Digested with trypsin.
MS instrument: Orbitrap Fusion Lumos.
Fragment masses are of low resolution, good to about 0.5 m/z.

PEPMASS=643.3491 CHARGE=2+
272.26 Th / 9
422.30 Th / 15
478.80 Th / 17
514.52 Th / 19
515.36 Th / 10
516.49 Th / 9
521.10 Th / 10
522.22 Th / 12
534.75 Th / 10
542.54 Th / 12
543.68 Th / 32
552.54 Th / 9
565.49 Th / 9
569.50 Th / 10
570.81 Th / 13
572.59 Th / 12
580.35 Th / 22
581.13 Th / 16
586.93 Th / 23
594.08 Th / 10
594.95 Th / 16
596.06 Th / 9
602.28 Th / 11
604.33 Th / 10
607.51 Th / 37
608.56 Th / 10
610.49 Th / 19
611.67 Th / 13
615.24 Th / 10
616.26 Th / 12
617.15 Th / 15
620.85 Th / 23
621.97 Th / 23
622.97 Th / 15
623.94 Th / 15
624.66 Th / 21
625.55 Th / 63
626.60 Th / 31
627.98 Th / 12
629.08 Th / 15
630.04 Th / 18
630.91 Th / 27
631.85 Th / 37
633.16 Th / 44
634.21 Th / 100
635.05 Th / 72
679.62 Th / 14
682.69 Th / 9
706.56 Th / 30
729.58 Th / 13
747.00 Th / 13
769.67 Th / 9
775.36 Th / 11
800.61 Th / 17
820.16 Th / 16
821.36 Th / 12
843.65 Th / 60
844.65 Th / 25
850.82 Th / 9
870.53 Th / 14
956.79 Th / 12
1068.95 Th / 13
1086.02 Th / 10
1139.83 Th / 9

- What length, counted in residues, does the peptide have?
  Length: 12 residues.

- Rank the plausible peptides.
  LSEIHVNGAFAK, probability 0.99

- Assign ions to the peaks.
  634.21 = precursor-H2O++; 843.65 = y8; 607.51 = y6; 543.68 = y10++; 706.56 = y7; 844.65 = y8 13C; 586.93 = y11++; 580.35 = b5; 679.62 = b6; 956.79 = y9; 608.56 = y6 13C; 1139.83 = b11; 552.54 = a5

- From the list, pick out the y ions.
  y6, y7, y8, y9, y10 and y11.

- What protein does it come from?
  Uncharacterized protein (SELMODRAFT_425597, D8STM0), residues 968 to 979.

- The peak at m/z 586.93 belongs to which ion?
  The m/z 586.93 peak is y11++, meaning the last 11 residues (SEIHVNGAFAK), charge 2+.

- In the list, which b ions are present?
  b5, b6 and b11.